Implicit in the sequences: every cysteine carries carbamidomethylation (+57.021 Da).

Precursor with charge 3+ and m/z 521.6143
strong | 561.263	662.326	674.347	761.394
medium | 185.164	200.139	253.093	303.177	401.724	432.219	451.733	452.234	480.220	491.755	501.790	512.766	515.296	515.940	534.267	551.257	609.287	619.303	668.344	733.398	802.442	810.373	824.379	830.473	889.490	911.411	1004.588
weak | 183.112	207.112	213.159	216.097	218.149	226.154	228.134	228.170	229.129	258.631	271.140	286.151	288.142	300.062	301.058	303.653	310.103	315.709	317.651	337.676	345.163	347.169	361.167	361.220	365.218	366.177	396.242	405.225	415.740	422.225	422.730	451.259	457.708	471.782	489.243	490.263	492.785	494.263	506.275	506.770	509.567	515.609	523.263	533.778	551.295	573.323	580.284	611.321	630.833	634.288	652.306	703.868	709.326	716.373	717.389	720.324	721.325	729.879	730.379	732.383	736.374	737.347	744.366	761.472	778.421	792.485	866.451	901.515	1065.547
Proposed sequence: RFTEQVKIEEQR (prob. 99%)
Formula: C67H111N21O22
Calculated monoisotopic mass: 1561.8213 Da
Matched intensity: 50%
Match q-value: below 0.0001
From protein: Putative GTP binding protein (CTHT_0061230, G0SF92)
Position in protein: 327-338
Observed mass: 1561.821 Da
Identified fragments:
y2 303.177
y3 432.219
y4 561.263
y5 674.347
y5++ 337.676
y6 802.442
y6++ 401.724
y7 901.515
y7++ 451.259
y11++ 703.868
b3 405.225
b4 534.267
b5 662.326
b6 761.394
b7 889.490
b8++ 501.790
b10++ 630.833
y2-NH3 286.151
y8-NH3++ 506.770
b4-H2O++ 258.631
b6-NH3 744.366
b8-H2O++ 492.785
a4 506.275
a6 733.398
precursor-H2O+++ 515.609
precursor-NH3+++ 515.940
internal QV-CO 200.139
internal QV 228.134
internal VK 228.170

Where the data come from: Sample source (organism): Thermochaetoides thermophila. Digestion of the proteins employed trypsin. The mass spectrometer used was Orbitrap Fusion Lumos, with HCD as the fragmentation method.